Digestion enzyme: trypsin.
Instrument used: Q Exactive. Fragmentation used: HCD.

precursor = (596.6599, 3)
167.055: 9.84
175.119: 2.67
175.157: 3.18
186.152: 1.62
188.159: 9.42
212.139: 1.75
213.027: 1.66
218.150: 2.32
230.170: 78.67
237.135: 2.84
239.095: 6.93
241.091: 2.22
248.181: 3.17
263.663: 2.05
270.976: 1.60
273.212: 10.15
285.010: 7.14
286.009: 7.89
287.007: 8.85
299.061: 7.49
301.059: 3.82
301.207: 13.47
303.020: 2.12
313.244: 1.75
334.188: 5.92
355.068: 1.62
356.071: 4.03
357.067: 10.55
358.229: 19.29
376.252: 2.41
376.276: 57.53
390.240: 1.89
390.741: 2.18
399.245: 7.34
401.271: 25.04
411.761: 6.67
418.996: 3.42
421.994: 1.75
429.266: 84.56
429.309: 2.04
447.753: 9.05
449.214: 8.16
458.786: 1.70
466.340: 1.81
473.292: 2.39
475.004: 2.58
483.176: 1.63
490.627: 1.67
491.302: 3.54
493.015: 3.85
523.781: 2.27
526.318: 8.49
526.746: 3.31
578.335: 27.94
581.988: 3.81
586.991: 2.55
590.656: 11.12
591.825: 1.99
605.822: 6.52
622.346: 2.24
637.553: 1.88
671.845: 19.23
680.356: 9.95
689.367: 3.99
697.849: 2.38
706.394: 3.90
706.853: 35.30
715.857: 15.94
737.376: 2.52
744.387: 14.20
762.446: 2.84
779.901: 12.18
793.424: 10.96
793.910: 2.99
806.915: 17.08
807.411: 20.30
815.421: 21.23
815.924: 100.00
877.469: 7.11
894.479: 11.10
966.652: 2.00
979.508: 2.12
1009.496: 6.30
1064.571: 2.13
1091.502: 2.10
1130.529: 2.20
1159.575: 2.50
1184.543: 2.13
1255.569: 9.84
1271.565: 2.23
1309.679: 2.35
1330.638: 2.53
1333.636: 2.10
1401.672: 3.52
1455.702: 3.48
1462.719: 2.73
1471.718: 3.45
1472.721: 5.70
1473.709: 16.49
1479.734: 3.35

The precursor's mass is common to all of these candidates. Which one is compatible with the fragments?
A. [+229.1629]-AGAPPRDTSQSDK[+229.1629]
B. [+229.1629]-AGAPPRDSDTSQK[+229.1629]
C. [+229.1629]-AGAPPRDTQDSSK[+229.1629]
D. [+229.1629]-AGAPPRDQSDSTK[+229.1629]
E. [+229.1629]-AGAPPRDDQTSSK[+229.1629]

Answer: A, [+229.1629]-AGAPPRDTSQSDK[+229.1629]. The b and y ions that match come to 17 for A, 12 for B, 13 for C, 12 for D and 12 for E.

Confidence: near certain, 99%
Assigned peaks: tag ion at 230.170, a1 at 273.212, b1 at 301.207, b2 at 358.229, y1 at 376.276, b6²⁺ at 390.240, a3 at 401.271, b3 at 429.266, b7²⁺ at 447.753, y2-H2O at 473.292, y2 at 491.302, b4 at 526.318, y3 at 578.335, parent-H2O³⁺ at 590.656, b10²⁺ at 605.822, y10-NH3²⁺ at 671.845, y10²⁺ at 680.356, y4-NH3 at 689.367, b12-H2O²⁺ at 697.849, y4 at 706.394, b12²⁺ at 706.853, y12²⁺ at 744.387, b6-NH3 at 762.446, y5 at 793.424, b7-NH3 at 877.469, y6 at 894.479, y7 at 1009.496, b9-H2O at 1064.571